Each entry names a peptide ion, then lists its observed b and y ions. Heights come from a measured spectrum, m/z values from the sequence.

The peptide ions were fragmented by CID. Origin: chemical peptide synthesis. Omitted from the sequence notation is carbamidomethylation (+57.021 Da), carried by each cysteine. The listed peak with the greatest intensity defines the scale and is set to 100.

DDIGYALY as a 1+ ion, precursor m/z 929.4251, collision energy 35
(529.266,1) "y4"
(564.230,9) "b5"
(586.287,2) "y5"
(635.267,30) "b6"
(699.371,4) "y6"
(748.351,100) "b7"

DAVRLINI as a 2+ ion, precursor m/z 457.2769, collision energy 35
(132.102,2) "y1"
(187.071,11) "b2"
(246.145,54) "y2"
(286.140,7) "b3"
(334.708,2) "b6++"
(359.229,8) "y3"
(364.245,2) "y6++"
(391.730,41) "b7++"
(399.763,2) "y7++"
(442.241,6) "b4"
(472.313,4) "y4"
(555.325,11) "b5"
(628.414,20) "y5"
(668.409,100) "b6"
(727.482,15) "y6"
(782.452,35) "b7"

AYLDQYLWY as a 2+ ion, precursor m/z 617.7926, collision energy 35
(182.081,26) "y1"
(235.108,12) "b2"
(348.192,7) "b3"
(368.160,39) "y2"
(463.219,18) "b4"
(481.245,19) "y3"
(591.277,88) "b5"
(644.308,54) "y4"
(754.341,24) "b6"
(772.366,11) "y5"
(867.425,49) "b7"
(887.393,4) "y6"
(1000.477,2) "y7"
(1053.504,100) "b8"

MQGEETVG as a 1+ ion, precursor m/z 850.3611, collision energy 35
(260.106,2) "b2"
(317.128,2) "b3"
(405.198,1) "y4"
(446.170,9) "b4"
(575.213,15) "b5"
(591.262,5) "y6"
(676.261,19) "b6"
(775.329,100) "b7"

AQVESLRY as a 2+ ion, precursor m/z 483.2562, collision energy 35
(182.081,12) "y1"
(200.103,55) "b2"
(269.653,2) "y4++"
(299.171,21) "b3"
(338.182,9) "y2"
(383.708,7) "y6++"
(392.719,20) "b7++"
(428.214,9) "b4"
(447.738,6) "y7++"
(451.266,7) "y3"
(515.246,2) "b5"
(538.298,22) "y4"
(628.330,3) "b6"
(667.341,60) "y5"
(766.409,100) "y6"
(784.431,18) "b7"

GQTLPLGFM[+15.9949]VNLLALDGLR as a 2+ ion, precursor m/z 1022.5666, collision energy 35
(345.224,9) "y3"
(400.219,4) "b4"
(460.251,19) "y4"
(573.336,12) "y5"
(610.356,3) "b6"
(644.373,20) "y6"
(667.377,2) "b7"
(717.892,1) "y13++"
(757.457,13) "y7"
(774.434,5) "y14++"
(814.446,8) "b8"
(822.961,100) "y15++"
(870.541,8) "y8"
(879.503,16) "y16++"
(930.027,4) "y17++"
(961.481,4) "b9"
(984.584,17) "y9"
(994.056,6) "y18++"
(1060.550,4) "b10"
(1083.652,8) "y10"
(1174.593,2) "b11"
(1230.688,12) "y11"
(1287.677,5) "b12"
(1377.756,18) "y12"
(1400.761,6) "b13"
(1434.777,20) "y13"
(1471.798,5) "b14"
(1547.861,4) "y14"
(1584.882,9) "b15"
(1644.914,50) "y15"
(1699.909,5) "b16"
(1757.998,2) "y16"
(1870.014,2) "b18"

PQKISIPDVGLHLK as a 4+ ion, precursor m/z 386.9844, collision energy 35
(199.132,2) "y3++"
(226.119,2) "b2"
(260.197,3) "y2"
(284.184,4) "y5++"
(333.719,63) "y6++"
(354.214,2) "b3"
(397.256,3) "y3"
(397.908,1) "y11+++"
(429.247,3) "b12+++"
(439.758,100) "y8++"
(440.606,33) "y12+++"
(467.298,5) "b4"
(496.300,1) "y9++"
(510.340,4) "y4"
(518.295,2) "b10++"
(567.361,12) "y5"
(666.430,3) "y6"
(667.414,6) "b6"
(781.457,2) "y7"

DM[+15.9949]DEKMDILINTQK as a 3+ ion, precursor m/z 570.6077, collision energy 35
(245.635,1) "y4++"
(263.070,4) "b2"
(275.171,2) "y2"
(302.177,7) "y5++"
(358.719,20) "y6++"
(376.219,8) "y3"
(378.097,2) "b3"
(383.641,2) "b6++"
(415.261,6) "y7++"
(441.154,17) "b7++"
(472.774,8) "y8++"
(490.262,46) "y4"
(497.696,38) "b8++"
(507.139,8) "b4"
(538.294,10) "y9++"
(554.238,65) "b9++"
(602.342,7) "y10++"
(603.346,100) "y5"
(610.781,21) "b10++"
(635.234,5) "b5"
(666.863,5) "y11++"
(667.802,9) "b11++"
(716.430,58) "y6"
(718.326,8) "b12++"
(724.377,33) "y12++"
(766.275,4) "b6"
(782.355,11) "b13++"
(797.894,3) "y13++"
(829.514,4) "y7"
(881.302,21) "b7"
(944.541,1) "y8"
(994.386,39) "b8"
(1107.470,13) "b9"